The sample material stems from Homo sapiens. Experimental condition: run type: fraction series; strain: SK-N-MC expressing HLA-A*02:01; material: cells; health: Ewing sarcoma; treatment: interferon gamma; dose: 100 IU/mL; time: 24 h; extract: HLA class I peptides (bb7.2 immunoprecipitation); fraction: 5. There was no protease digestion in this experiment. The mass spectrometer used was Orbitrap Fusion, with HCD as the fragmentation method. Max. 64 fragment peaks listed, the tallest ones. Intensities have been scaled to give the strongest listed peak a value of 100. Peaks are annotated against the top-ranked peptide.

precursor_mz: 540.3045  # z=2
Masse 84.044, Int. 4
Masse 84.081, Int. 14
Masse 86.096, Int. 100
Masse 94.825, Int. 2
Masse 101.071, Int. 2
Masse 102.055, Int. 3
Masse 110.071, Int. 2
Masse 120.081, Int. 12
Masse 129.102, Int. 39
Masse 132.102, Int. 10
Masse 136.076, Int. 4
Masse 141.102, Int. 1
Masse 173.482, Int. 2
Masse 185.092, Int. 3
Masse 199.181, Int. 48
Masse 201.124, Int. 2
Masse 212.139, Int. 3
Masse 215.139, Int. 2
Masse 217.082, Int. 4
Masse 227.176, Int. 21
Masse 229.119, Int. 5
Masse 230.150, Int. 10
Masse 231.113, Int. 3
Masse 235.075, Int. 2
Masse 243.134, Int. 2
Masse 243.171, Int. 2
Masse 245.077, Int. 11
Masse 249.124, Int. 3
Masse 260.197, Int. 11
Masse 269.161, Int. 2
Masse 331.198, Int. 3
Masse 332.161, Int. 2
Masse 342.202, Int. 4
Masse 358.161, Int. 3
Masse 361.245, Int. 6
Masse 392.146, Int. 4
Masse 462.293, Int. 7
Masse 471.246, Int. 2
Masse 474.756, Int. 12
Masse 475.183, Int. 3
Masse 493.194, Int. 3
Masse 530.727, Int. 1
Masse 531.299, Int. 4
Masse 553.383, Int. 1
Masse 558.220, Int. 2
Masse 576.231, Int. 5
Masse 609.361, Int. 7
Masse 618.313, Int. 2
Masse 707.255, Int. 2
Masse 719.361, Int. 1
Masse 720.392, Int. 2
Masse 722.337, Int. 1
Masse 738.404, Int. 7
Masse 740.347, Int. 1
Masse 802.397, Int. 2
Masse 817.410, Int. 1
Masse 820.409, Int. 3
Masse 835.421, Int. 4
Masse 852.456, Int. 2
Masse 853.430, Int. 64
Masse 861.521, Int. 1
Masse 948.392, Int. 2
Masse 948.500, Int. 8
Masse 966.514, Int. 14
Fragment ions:
y(1) +L	132.10
y(2) +K	260.20
y(3) +T	361.25
y(4) +T	462.29
y(5) +F	609.36
y(6) +E	738.40
y(7) +D	853.43
y(8) +L	966.51
b(2) +LL	227.18
b(3) +D	342.20
b(4) +E	471.25
b(5) +F	618.31
b(6) +T	719.36
b(7) +T	820.41
b(8) +K	948.50
b(8)^2	474.76
y(2)-NH3	243.17
y(6)-H2O	720.39
y(7)-H2O	835.42
b(7)-H2O	802.40
a(2)	199.18
prec-H2O^2	531.30
int(LD-CO)	201.12
int(TK-H2O)	212.14
int(DE-CO)	217.08
int(LD)	229.12
int(TK)	230.15
int(FT-H2O)	231.11
int(DE)	245.08
int(FT)	249.12
int(TTK)	331.20
int(LDE)	358.16
int(DEF)	392.15
int(DEFT)	493.19
imm. E-H2O	84.04
imm. K-NH3	84.08
imm. L/I	86.10
imm. E	102.06
imm. F	120.08
Best match: LLDEFTTKL
Assignment confidence: near certain
Modifications: none | Calculated mass: 1078.5910 Da | Precursor mass error: +3.2 ppm | Bonds covered: 8 of 8 | Source protein: Syntaxin-binding protein 3 (STXBP3, O00186) | Location: 36-44 | Organism: Homo sapiens | Neutral mass: 1078.594 Da | Residues the ladder does not order: none